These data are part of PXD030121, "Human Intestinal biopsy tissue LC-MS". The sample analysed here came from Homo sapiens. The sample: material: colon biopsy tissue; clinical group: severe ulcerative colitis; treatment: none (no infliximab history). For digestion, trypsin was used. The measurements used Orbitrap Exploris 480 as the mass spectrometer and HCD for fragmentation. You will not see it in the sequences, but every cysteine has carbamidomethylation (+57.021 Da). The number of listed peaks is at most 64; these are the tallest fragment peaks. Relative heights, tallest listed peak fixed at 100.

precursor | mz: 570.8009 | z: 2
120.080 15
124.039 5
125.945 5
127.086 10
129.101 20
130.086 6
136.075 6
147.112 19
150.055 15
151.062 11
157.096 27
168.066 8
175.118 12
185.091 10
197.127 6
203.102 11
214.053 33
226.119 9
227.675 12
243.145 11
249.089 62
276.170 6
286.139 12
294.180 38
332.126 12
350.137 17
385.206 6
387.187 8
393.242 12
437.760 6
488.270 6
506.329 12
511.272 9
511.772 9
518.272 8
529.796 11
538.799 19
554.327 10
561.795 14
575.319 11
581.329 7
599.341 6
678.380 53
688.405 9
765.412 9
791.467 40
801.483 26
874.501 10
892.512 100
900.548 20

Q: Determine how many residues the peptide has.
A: 10 residues.

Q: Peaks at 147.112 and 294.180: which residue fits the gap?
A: It works out to 147.068, which fits phenylalanine (F) (residue mass 147.068).

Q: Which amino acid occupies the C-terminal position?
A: K, lysine.

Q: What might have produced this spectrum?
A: TM(ox)TLGDIVFK (99%)

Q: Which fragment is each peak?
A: {"147.112": "y1", "294.180": "y2", "506.329": "y4", "678.380": "y6", "791.467": "y7", "892.512": "y8", "249.089": "b2", "350.137": "b3", "129.101": "y1-H2O", "130.086": "y1-NH3", "276.170": "y2-H2O", "874.501": "y8-H2O", "511.272": "y9-H2O++", "185.091": "b2-CH4SO", "286.139": "b3-CH4SO", "332.126": "b3-H2O", "538.799": "prec-CH4SO++", "561.795": "prec-H2O++", "385.206": "internal GDIV", "387.187": "internal TLGD", "120.080": "imm(F)", "511.772": "y9-H2O++ 13C"}